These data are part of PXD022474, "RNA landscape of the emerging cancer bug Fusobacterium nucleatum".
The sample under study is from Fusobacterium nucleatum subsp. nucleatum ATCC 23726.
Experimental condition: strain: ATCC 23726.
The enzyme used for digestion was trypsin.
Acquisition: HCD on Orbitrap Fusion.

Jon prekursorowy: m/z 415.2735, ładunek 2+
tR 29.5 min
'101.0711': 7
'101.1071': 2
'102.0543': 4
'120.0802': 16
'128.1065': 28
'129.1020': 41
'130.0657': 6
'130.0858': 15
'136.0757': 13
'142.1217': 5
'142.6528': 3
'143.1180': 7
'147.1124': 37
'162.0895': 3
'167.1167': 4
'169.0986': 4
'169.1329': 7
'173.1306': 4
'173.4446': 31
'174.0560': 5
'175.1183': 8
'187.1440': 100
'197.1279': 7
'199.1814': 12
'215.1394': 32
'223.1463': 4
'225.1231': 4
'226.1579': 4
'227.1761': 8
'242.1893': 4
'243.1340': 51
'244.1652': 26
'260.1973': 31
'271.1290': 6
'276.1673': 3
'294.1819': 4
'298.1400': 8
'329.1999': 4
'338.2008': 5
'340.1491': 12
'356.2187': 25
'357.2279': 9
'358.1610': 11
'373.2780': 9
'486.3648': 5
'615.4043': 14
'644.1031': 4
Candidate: TLEIIIK (95%)
Modified residues: none
Precursor error: +0.5 ppm
Explained intensity: 50%
Bonds covered: 5 of 6
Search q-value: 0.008
Order not shown by the fragments: T1-L2
Ions assigned: y1 = 147.11, y2 = 260.20, y3 = 373.28, y4 = 486.36, y5 = 615.40, b2 = 215.14, y1-H2O = 129.10, y1-NH3 = 130.09, b2-H2O = 197.13, a2 = 187.14, int. LEI = 356.22, imm K = 101.11, imm E = 102.05